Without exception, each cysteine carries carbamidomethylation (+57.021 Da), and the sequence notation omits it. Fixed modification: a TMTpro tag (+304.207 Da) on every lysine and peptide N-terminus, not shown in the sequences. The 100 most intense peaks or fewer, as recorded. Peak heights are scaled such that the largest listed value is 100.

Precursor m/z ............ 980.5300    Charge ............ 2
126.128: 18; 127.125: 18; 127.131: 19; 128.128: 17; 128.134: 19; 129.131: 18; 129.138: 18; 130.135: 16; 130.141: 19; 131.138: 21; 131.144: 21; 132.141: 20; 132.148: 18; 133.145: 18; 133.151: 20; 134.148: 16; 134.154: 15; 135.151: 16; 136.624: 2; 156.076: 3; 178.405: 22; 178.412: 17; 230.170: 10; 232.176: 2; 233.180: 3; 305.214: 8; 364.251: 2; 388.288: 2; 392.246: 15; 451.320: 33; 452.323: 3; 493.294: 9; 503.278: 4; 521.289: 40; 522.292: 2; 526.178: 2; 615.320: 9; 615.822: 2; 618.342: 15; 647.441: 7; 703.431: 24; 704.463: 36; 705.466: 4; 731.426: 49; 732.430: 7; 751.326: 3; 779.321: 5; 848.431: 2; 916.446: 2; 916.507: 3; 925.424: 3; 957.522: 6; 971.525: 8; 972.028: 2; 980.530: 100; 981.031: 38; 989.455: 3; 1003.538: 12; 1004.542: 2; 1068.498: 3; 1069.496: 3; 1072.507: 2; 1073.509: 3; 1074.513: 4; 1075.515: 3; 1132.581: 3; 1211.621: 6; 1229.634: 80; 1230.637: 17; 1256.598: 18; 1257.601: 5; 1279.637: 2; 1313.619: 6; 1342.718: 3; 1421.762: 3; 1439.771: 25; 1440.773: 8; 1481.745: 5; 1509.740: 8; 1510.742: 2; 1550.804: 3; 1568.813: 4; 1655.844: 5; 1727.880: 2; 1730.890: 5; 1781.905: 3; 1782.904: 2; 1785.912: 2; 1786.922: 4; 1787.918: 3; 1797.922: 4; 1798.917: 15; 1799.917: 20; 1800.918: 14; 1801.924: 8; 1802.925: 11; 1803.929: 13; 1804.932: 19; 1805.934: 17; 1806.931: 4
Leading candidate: SEPIPESN[Ammonia-loss]DGPVK, probability 0.75
Measured neutral mass: 1959.045 Da
Labelled peaks: 980.530 prec²⁺, 1229.634 y9, 731.426 b4, 521.289 b2, 981.031 prec²⁺ 13C, 704.463 y4, 451.320 y1, 1439.771 y11, 703.431 a4, 131.138 reporter ion, 131.144 reporter ion, 132.141 reporter ion, 133.151 reporter ion, 127.131 reporter ion, 130.141 reporter ion, 128.134 reporter ion, 1256.598 b9, 133.145 reporter ion, 129.131 reporter ion, 132.148 reporter ion, 126.128 reporter ion, 127.125 reporter ion, 129.138 reporter ion, 1230.637 y9 13C, 128.128 reporter ion, 135.151 reporter ion, 130.135 reporter ion, 134.148 reporter ion, 134.154 reporter ion, 618.342 b3, 392.246 b1, 1003.538 y7, 493.294 a2, 615.320 y9²⁺, 971.525 prec-H2O²⁺, 1509.740 b12, 1440.773 y11 13C, 305.214 intact tag, 647.441 y3, 732.430 b4 13C, 1211.621 y9-H2O, 1313.619 b10, 957.522 b6, 1257.601 b9 13C, 1481.745 a12, 705.466 y4 13C, 503.278 b2-H2O, 1568.813 y12, 916.507 y6, 1421.762 y11-H2O, 1132.581 y8, 1342.718 y10, 1550.804 y12-H2O, 452.323 y1 13C, 972.028 prec-H2O²⁺ 13C, 1510.742 b12 13C, 522.292 b2 13C, 1004.542 y7 13C, 615.822 y9²⁺ 13C, 526.178 internal-PESN[Ammonia-loss]D, 364.251 a1

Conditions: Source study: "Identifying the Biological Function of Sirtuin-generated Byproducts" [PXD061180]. The analysed material came from Homo sapiens. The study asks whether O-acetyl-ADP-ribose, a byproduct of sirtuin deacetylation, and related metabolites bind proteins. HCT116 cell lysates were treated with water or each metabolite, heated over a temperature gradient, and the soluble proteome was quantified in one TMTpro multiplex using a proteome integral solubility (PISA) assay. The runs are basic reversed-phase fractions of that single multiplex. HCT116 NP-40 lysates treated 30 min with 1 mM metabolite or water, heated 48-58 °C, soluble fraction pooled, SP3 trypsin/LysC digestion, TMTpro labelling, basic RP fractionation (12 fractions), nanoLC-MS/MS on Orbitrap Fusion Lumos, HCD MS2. Sample details: strain: HCT116; material: cell lysate; extract: soluble fraction after 48-58 °C heat gradient; multiplexed treatments: water control, O-acetyl-ADP-ribose, ADP-ribose, nicotinamide, NAD, AMP (1 mM each). The proteins were cleaved with trypsin. Instrument: Orbitrap Fusion Lumos; fragmentation: HCD.